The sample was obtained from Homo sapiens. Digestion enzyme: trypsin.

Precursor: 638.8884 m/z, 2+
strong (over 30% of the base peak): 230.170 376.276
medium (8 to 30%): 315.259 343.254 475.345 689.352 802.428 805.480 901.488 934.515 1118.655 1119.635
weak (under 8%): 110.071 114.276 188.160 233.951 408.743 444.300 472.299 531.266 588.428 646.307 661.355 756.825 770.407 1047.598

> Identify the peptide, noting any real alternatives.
{"(+229.16)-IEGC(+57.02)LVK(+229.16)": "98%"}

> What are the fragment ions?
230.170  cleaved tag
315.259  a1
343.254  b1
376.276  y1
444.300  a2
472.299  b2
475.345  y2
588.428  y3
661.355  a4
689.352  b4
802.428  b5
805.480  y5
901.488  b6
934.515  y6

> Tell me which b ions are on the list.
b1, b2, b4, b5 and b6.